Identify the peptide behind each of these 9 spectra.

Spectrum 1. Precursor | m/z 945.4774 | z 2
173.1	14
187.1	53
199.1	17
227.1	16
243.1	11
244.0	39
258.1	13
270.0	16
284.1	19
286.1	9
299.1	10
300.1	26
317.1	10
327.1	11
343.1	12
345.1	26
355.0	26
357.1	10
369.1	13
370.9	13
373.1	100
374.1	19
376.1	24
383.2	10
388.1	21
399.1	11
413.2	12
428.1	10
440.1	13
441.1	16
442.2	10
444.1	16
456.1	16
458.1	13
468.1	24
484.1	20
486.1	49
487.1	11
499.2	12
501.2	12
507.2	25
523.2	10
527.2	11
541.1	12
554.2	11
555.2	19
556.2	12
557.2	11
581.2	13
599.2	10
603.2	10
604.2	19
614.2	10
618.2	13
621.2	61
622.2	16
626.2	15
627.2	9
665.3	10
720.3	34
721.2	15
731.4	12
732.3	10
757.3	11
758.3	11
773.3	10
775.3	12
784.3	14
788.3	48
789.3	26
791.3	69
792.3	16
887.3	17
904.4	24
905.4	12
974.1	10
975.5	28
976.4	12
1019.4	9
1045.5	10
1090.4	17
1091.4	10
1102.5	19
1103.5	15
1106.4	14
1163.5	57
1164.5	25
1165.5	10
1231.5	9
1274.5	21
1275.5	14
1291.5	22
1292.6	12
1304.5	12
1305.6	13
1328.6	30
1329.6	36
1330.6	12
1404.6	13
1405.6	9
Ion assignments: [(376.1, "y4"), (507.2, "y5"), (621.2, "y6"), (720.3, "y7"), (791.3, "y8"), (904.4, "y9"), (975.5, "y10"), (1106.4, "y11"), (1163.5, "y12"), (1291.5, "y13"), (1404.6, "y14"), (187.1, "b2"), (244.0, "b3"), (373.1, "b4"), (486.1, "b5"), (599.2, "b6"), (784.3, "b8"), (603.2, "y6-H2O"), (604.2, "y6-NH3"), (773.3, "y8-H2O"), (355.0, "b4-H2O"), (468.1, "b5-H2O"), (581.2, "b6-H2O"), (345.1, "a4"), (458.1, "a5"), (374.1, "b4 M+1"), (487.1, "b5 M+1"), (622.2, "y6 M+1"), (721.2, "y7 M+1"), (792.3, "y8 M+1"), (905.4, "y9 M+1"), (976.4, "y10 M+1"), (1164.5, "y12 M+1"), (1292.6, "y13 M+1"), (1405.6, "y14 M+1")]
Sequence: DAGEIIQGMAIAVNMGATK
Match confidence: 0.99
Chemical formula: C79H136N22O27S2 | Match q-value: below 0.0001 | Taxon: Trichodesmium erythraeum | Residues whose order the peaks leave open: D1-A2, G16-K19

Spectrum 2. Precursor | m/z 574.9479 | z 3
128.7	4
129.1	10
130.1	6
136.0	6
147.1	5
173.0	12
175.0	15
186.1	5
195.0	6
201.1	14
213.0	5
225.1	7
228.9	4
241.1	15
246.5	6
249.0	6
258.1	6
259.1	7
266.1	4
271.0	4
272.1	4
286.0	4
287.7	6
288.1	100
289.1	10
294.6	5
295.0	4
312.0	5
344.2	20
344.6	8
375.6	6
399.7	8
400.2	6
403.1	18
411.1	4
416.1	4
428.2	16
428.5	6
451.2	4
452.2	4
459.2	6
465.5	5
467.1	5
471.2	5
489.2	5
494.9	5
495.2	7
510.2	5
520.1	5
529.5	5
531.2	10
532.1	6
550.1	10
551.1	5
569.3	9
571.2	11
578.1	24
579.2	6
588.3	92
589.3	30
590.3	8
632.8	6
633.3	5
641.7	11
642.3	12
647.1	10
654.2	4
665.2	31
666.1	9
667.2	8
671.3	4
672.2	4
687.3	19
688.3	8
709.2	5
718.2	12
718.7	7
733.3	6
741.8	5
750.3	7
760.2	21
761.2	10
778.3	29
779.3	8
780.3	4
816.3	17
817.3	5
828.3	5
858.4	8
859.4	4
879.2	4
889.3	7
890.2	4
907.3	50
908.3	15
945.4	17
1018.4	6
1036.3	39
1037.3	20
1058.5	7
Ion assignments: [(175.0, "y1"), (288.1, "y2"), (403.1, "y3"), (531.2, "y4"), (588.3, "y5"), (687.3, "y6"), (344.2, "y6++"), (816.3, "y7"), (945.4, "y8"), (1058.5, "y9"), (642.3, "y11++"), (428.2, "y11+++"), (741.8, "y13++"), (241.1, "b2"), (312.0, "b3"), (578.1, "b5"), (665.2, "b6"), (778.3, "b7"), (907.3, "b8"), (1036.3, "b9"), (718.2, "b13++"), (571.2, "y5-NH3"), (647.1, "b6-H2O"), (889.3, "b8-H2O"), (1018.4, "b9-H2O"), (213.0, "a2"), (550.1, "a5"), (579.2, "b5 M+1"), (589.3, "y5 M+1"), (666.1, "b6 M+1"), (688.3, "y6 M+1"), (779.3, "b7 M+1"), (817.3, "y7 M+1"), (890.2, "b8-H2O M+1"), (908.3, "b8 M+1"), (1037.3, "b9 M+1")]
Sequence: [Gln->pyro-Glu]-QEAEHSIEEVGKDLR
Match confidence: 0.99
Chemical formula: C72H115N21O28 | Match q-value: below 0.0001 | Taxon: Trichodesmium erythraeum | Residues whose order the peaks leave open: Q1-E2

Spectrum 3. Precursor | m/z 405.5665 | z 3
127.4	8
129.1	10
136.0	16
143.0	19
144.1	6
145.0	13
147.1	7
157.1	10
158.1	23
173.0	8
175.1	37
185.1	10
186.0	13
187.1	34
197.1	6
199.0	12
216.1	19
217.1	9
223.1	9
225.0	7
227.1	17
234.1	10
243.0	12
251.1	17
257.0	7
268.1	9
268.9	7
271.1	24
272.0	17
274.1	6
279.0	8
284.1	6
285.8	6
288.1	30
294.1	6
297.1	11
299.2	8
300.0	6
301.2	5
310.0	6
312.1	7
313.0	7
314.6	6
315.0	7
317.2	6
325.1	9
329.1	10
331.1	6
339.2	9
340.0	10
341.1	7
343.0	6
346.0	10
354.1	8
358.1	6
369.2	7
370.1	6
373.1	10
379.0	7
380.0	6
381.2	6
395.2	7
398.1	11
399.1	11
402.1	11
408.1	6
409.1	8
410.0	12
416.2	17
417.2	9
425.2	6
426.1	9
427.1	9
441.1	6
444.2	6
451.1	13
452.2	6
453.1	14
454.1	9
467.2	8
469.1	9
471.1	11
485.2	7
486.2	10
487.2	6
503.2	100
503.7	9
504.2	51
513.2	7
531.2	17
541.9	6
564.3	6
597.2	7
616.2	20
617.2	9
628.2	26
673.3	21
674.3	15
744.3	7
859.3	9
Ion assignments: [(175.1, "y1"), (288.1, "y2"), (416.2, "y3"), (503.2, "y4"), (616.2, "y5"), (673.3, "y6"), (744.3, "y7"), (173.0, "b2"), (471.1, "b5"), (157.1, "y1-H2O"), (158.1, "y1-NH3"), (271.1, "y2-NH3"), (485.2, "y4-H2O"), (486.2, "y4-NH3"), (268.1, "b3-H2O"), (453.1, "b5-H2O"), (145.0, "a2"), (617.2, "y5 M+1")]
Sequence: ATLANAGISQIR
Match confidence: 0.99
Chemical formula: C51H91N17O17 | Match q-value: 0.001 | Taxon: Trichodesmium erythraeum | Residues whose order the peaks leave open: A1-T2, L3-N5

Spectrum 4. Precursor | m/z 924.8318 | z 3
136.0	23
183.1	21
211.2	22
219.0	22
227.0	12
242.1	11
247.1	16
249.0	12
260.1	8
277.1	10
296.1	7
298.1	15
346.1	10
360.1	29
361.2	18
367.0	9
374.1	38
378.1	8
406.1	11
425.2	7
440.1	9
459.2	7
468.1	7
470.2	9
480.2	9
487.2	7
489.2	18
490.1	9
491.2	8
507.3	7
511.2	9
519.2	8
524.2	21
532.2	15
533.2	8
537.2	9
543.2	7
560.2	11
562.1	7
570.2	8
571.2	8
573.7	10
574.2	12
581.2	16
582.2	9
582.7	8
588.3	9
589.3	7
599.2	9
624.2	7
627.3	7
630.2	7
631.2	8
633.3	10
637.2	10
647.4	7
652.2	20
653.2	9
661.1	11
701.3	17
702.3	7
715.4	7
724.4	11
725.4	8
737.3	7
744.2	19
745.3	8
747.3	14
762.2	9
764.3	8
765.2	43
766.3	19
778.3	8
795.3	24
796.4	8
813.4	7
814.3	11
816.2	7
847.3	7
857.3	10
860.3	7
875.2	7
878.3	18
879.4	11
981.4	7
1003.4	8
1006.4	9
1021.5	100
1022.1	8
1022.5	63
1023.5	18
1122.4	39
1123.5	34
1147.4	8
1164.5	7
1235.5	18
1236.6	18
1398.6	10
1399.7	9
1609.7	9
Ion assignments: [(260.1, "y2"), (361.2, "y3"), (524.2, "y4"), (637.2, "y5"), (724.4, "y6"), (795.3, "y7"), (1021.5, "y9"), (511.2, "y9++"), (1122.4, "y10"), (1235.5, "y11"), (1398.6, "y12"), (247.1, "b2"), (360.1, "b3"), (489.2, "b4"), (652.2, "b5"), (765.2, "b6"), (878.3, "b7"), (1006.4, "b8"), (1164.5, "b10"), (242.1, "y2-H2O"), (778.3, "y7-NH3"), (1003.4, "y9-H2O"), (747.3, "b6-H2O"), (860.3, "b7-H2O"), (219.0, "a2"), (624.2, "a5"), (737.3, "a6"), (136.0, "imm. Y"), (653.2, "b5 M+1"), (766.3, "b6 M+1"), (796.4, "y7 M+1"), (879.4, "b7 M+1"), (1123.5, "y10 M+1"), (1399.7, "y12 M+1")]
Sequence: M[Oxidation]VIEYLLQGTPLYITPEASLYTLK
Match confidence: 0.99
Chemical formula: C130H206N26O38S | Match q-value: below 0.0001 | Taxon: Trichodesmium erythraeum | Residues whose order the peaks leave open: M1-V2, G9-T10, P11-L12, P16-E17, L23-K24

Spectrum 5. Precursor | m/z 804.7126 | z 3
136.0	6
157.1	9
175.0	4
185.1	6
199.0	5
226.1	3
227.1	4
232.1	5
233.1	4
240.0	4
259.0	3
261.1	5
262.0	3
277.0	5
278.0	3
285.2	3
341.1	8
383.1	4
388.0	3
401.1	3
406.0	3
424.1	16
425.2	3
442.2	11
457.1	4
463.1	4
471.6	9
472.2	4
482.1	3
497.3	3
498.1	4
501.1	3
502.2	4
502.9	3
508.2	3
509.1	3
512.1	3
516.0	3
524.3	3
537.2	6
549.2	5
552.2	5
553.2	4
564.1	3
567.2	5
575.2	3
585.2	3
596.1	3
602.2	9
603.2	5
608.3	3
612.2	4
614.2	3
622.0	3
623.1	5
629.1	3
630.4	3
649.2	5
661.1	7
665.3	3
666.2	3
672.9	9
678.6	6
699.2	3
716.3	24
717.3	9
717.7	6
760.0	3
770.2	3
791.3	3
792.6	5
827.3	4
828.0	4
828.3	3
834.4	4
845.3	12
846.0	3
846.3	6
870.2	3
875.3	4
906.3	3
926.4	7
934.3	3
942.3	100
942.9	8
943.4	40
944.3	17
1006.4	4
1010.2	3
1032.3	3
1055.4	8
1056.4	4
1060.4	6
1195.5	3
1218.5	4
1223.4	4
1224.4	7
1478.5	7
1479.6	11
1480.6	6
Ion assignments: [(175.0, "y1"), (232.1, "y2"), (442.2, "y4"), (602.2, "y5"), (716.3, "y6"), (845.3, "y7"), (942.3, "y8"), (471.6, "y8++"), (1055.4, "y9"), (1218.5, "y10"), (1478.5, "y12"), (1006.4, "y16++"), (185.1, "b2"), (401.1, "b4"), (934.3, "b8"), (424.1, "y4-H2O"), (585.2, "y5-NH3"), (699.2, "y6-NH3"), (827.3, "y7-H2O"), (383.1, "b4-H2O"), (512.1, "b5-H2O"), (157.1, "a2 or y1-H2O"), (136.0, "imm. Y"), (717.3, "y6 M+1"), (1056.4, "y9 M+1")]
Sequence: LASEEM[Oxidation]EKPYYIPENC[Carbamidomethyl]PIGR
Match confidence: 0.99
Chemical formula: C105H162N26O35S2 | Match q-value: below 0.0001 | Taxon: Trichodesmium erythraeum | Residues whose order the peaks leave open: L1-A2, S3-E4, E5-K8, P9-Y10, P17-I18

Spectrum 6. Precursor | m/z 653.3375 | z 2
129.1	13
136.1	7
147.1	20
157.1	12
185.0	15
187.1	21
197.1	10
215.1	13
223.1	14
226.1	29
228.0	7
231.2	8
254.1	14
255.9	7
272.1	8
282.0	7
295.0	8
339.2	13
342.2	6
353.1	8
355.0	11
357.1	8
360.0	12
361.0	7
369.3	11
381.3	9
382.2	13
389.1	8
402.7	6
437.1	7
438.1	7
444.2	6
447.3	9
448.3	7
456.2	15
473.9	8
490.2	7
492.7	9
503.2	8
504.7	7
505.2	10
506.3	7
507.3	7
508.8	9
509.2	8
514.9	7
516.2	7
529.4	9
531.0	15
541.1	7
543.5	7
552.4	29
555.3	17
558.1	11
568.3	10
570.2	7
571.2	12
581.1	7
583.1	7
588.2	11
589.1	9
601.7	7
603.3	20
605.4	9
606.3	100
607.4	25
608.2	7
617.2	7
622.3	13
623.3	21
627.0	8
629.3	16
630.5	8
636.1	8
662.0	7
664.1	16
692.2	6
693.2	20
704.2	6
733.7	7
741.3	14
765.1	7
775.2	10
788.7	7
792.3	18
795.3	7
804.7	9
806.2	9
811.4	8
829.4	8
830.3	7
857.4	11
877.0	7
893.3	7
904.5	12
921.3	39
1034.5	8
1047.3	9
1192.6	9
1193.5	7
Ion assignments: [(147.1, "y1"), (381.3, "y3"), (509.2, "y4"), (606.3, "y5"), (792.3, "y7"), (921.3, "y8"), (1034.5, "y9"), (1192.6, "y11"), (272.1, "b3"), (704.2, "y6-NH3"), (254.1, "b3-H2O"), (357.1, "a4"), (136.1, "imm. Y"), (607.4, "y5 M+1"), (1193.5, "y11 M+1")]
Sequence: IGTIEADPQYAK
Match confidence: 0.98
Chemical formula: C58H92N14O20 | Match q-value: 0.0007 | Taxon: Trichodesmium erythraeum | Residues whose order the peaks leave open: G2-T3, A6-D7, Y10-A11

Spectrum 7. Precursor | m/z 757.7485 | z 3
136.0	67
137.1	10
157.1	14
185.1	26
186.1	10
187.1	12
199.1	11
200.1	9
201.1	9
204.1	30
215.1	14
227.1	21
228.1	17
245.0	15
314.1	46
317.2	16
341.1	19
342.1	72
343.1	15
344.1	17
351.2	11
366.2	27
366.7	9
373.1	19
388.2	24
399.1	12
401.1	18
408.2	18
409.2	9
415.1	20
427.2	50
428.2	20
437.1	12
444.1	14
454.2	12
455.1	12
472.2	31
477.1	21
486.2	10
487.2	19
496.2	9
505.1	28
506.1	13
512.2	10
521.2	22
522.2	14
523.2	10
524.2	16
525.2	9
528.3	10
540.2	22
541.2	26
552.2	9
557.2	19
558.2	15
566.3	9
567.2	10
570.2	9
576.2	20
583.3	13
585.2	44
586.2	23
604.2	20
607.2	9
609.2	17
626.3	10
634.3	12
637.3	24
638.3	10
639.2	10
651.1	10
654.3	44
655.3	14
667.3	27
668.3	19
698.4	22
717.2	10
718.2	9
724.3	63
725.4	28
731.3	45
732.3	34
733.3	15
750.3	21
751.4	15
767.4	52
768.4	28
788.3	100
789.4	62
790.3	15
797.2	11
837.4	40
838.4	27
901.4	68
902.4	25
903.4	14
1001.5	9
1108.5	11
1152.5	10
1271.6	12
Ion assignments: [(204.1, "y2"), (317.2, "y3"), (388.2, "y4"), (487.2, "y5"), (634.3, "y6"), (731.3, "y7"), (366.2, "y7++"), (788.3, "y8"), (901.4, "y9"), (185.1, "b2"), (314.1, "b3"), (427.2, "b4"), (540.2, "b5"), (654.3, "b6"), (767.4, "b7"), (1108.5, "b10"), (1271.6, "b11"), (637.3, "b6-NH3"), (157.1, "a2"), (399.1, "a4"), (512.2, "a5"), (626.3, "a6"), (136.0, "imm. Y"), (428.2, "b4 M+1"), (638.3, "b6-NH3 M+1"), (655.3, "b6 M+1"), (768.4, "b7 M+1"), (789.4, "y8 M+1"), (902.4, "y9 M+1")]
Sequence: LAELINLPEDYVIGPM[Oxidation]VAIGK
Match confidence: 0.99
Chemical formula: C104H171N23O31S | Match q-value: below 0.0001 | Taxon: Trichodesmium erythraeum | Residues whose order the peaks leave open: L1-A2, P8-D10, G20-K21

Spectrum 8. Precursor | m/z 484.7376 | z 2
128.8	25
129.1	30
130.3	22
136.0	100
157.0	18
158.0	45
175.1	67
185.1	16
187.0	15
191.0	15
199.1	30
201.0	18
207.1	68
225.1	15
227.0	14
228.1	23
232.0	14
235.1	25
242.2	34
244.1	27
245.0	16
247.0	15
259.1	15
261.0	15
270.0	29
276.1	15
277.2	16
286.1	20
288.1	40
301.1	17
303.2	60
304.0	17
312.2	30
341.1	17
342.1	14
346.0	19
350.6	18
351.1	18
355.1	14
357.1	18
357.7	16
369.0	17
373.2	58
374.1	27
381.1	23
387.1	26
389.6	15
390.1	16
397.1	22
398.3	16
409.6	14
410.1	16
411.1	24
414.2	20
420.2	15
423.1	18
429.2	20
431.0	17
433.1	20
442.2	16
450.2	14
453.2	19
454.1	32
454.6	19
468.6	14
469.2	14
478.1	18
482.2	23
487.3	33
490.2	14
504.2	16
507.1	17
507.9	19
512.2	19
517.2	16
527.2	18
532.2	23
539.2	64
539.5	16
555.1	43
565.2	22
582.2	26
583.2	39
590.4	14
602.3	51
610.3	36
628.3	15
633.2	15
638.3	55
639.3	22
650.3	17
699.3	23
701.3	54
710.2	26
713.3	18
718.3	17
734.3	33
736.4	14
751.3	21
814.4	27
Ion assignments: [(175.1, "y1"), (288.1, "y2"), (532.2, "y4"), (633.2, "y5"), (734.3, "y6"), (235.1, "b2"), (207.1, "a2")]
Sequence: SFTTEDLR
Match confidence: 0.90
Chemical formula: C41H65N11O16 | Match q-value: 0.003 | Taxon: Trichodesmium erythraeum | Residues whose order the peaks leave open: S1-F2, E5-D6

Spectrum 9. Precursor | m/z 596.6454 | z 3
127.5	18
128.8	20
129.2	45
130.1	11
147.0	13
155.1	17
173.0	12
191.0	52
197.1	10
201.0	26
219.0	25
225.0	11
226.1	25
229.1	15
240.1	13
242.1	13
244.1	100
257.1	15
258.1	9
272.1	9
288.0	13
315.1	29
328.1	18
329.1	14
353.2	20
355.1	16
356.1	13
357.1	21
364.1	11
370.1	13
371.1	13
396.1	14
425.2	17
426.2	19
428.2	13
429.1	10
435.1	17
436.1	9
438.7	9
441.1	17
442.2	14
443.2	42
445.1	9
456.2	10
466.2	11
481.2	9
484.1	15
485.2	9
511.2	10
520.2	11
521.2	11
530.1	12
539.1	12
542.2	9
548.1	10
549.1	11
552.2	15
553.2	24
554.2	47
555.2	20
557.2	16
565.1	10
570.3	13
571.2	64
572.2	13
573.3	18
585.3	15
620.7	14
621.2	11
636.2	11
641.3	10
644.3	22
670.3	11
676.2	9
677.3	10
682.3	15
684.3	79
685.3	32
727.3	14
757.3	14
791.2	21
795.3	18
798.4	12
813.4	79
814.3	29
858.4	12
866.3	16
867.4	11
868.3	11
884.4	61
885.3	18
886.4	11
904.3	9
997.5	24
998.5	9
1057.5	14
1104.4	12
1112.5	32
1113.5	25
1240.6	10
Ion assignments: [(147.0, "y1"), (244.1, "y2"), (315.1, "y3"), (443.2, "y4"), (571.2, "y5"), (684.3, "y6"), (813.4, "y7"), (884.4, "y8"), (997.5, "y9"), (1112.5, "y10"), (557.2, "y10++"), (1240.6, "y11"), (620.7, "y11++"), (677.3, "y12++"), (219.0, "b2"), (435.1, "b4"), (548.1, "b5"), (676.2, "b6"), (791.2, "b7"), (396.1, "b7++"), (904.3, "b8"), (1104.4, "b10"), (226.1, "y2-H2O"), (425.2, "y4-H2O"), (426.2, "y4-NH3"), (554.2, "y5-NH3"), (201.0, "b2-H2O"), (530.1, "b5-H2O"), (191.0, "a2"), (520.2, "a5"), (553.2, "y5-H2O or b10++"), (555.2, "y5-NH3 M+1"), (572.2, "y5 M+1"), (685.3, "y6 M+1"), (814.3, "y7 M+1"), (885.3, "y8 M+1"), (998.5, "y9 M+1"), (1113.5, "y10 M+1")]
Sequence: M[Oxidation]ATDLKDLAEIQQAPK
Match confidence: 0.99
Chemical formula: C76H130N20O27S | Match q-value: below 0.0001 | Taxon: Trichodesmium erythraeum | Residues whose order the peaks leave open: M1-A2, T3-D4

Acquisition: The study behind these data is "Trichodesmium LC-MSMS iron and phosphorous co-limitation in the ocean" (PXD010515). The sample comes from Trichodesmium erythraeum IMS101. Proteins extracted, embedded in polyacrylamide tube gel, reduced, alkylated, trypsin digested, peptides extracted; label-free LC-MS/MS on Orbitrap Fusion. Conditions of this sample: strain: IMS101. The protease here was trypsin. The instrument was Orbitrap Fusion. Low-resolution MS/MS; allow 0.5 m/z on fragment masses.